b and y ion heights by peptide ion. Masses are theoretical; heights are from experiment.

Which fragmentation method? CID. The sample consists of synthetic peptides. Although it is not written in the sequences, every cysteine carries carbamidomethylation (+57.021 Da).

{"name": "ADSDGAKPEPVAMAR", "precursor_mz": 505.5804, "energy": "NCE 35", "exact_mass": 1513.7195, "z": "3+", "mz_array": [175.119,187.071,224.620,246.156,274.103,323.146,371.672,377.197,389.130,436.193,446.152,448.234,484.720,499.776,517.189,534.254,535.295,547.302,563.805,569.772,621.319,635.293,644.355,645.284,664.835,722.348,870.450,871.379], "intensity_array": [2,9,2,4,4,48,2,12,11,19,4,47,7,60,4,13,8,7,69,6,24,2,17,8,100,8,2,11], "annotation": ["y1","b2","y4++","y2","b3","b7++","b8++","y3","b4","b9++","b5","y4","b10++","y9++","b6","b11++","y10++","y5","y11++","b12++","y12++","b13++","y6","b7","y13++","y14++","y8","b9"]}

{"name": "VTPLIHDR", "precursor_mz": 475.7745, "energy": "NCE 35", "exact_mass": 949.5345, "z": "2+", "mz_array": [175.119,201.123,375.716,426.240,427.205,524.344,540.289,750.426], "intensity_array": [1,4,100,3,5,1,4,14], "annotation": ["y1","b2","y6++","y7++","y3","b5","y4","y6"]}

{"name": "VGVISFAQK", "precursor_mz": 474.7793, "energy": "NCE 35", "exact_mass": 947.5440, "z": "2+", "mz_array": [147.113,157.097,256.166,275.171,346.208,347.200,369.250,396.734,425.245,456.282,493.277,580.309,603.350,674.387,693.393,792.461,802.446,849.483], "intensity_array": [3,6,43,10,10,4,29,17,6,55,21,100,5,5,85,18,8,16], "annotation": ["y1","b2","b3","y2","y3","y6++","b4","y7++","y8++","b5","y4","y5","b6","b7","y6","y7","b8","y8"]}

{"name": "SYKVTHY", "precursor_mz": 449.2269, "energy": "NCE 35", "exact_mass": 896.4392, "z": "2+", "mz_array": [182.081,239.637,251.103,319.140,324.179,358.690,379.198,405.711,420.188,478.266,519.256,579.314,647.351,716.373,810.414], "intensity_array": [31,2,20,21,64,65,4,14,26,14,64,9,100,40,1], "annotation": ["y1","b4++","b2","y2","y5++","b6++","b3","y6++","y3","b4","y4","b5","y5","b6","y6"]}

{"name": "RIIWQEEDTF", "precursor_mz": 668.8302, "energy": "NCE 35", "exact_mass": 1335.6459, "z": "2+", "mz_array": [267.134,270.192,382.161,383.277,511.203,535.767,569.356,586.291,640.246,697.414,768.305,826.457,954.384,955.500,1067.468,1070.526,1171.574], "intensity_array": [5,2,2,18,3,2,13,100,9,16,7,10,14,16,1,11,11], "annotation": ["y2","b2","y3","b3","y4","b8++","b4","b9++","y5","b5","y6","b6","y7","b7","y8","b8","b9"]}

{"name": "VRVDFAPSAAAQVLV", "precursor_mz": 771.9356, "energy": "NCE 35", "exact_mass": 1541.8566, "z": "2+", "mz_array": [231.170,256.177,330.239,458.297,470.272,472.253,507.772,529.334,543.291,600.372,607.320,617.341,656.854,671.409,688.378,713.396,722.401,855.493,872.462,926.531,943.500,1014.537,1073.599,1085.574,1213.632,1312.701], "intensity_array": [1,1,1,2,16,2,4,2,5,3,35,6,100,3,21,46,3,16,2,4,8,11,5,7,8,8], "annotation": ["y2","b2","y3","y4","b4","b9++","b10++","y5","b11++","y6","b12++","b5","b13++","y7","b6","b14++","y14++","y9","b8","y10","b9","b10","y11","b11","b12","b13"]}

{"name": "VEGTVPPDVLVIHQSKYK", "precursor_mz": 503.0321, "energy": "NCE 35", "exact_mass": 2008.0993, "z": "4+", "mz_array": [219.639,229.118,286.140,301.840,310.176,327.184,334.863,372.557,387.187,395.714,405.580,438.271,443.922,452.256,476.273,486.256,508.624,525.303,541.647,558.332,567.317,575.330,583.309,594.337,607.866,621.672,637.351,653.362,665.380,678.880,680.361,713.906,762.433,790.421,795.388,811.967,894.457], "intensity_array": [2,16,5,2,7,2,2,5,8,8,11,5,3,10,15,52,23,3,13,31,2,5,7,26,26,8,7,16,23,2,7,100,61,3,7,7,2], "annotation": ["y3++","b2","b3","y7+++","y2","y5++","y8+++","y9+++","b4","y6++","y10+++","y3","y11+++","y7++","y12+++","b5","y13+++","y4","y14+++","y9++","b16+++","y15+++","b6","y16+++","y10++","b17+++","y17+++","y5","y11++","b13++","b7","y12++","y13++","y6","b8","y14++","b9"]}